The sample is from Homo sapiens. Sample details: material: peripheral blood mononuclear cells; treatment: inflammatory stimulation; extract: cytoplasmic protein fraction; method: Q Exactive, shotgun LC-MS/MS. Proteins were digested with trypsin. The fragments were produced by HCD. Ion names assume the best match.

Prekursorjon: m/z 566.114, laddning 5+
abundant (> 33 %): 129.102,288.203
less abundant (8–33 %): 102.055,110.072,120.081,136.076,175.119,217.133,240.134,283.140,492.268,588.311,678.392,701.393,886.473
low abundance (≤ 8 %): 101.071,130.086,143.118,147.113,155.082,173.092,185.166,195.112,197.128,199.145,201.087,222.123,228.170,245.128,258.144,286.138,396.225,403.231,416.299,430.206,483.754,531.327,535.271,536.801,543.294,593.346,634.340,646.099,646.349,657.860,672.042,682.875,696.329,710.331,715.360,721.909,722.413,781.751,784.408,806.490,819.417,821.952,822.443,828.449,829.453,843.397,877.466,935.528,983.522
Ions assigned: imm E (102.06); imm H (110.07); imm F (120.08); y1-18 (129.10); y1-17 (130.09); y1 (147.11); b2 (228.17); y3 (416.30); y4 (531.33); y8^2 (536.80); y9^2 (593.35); y10^2 (657.86); y5 (678.39); y11^2 (721.91); y11^2 isotope (722.41); y6 (806.49); y13^2 (821.95); y14-18^2 (877.47); y14^2 (886.47); y7 (935.53)
Leading candidate: VKEKEAELKEAEKELHEKFDRLK (confidence 99%)
Modifications: none
Theoretical neutral mass: 2825.5287 Da
Measured neutral mass: 2825.534 Da
Order not fixed by the main ion series: V1-K2, E3-K9, A11-E12, R21-L22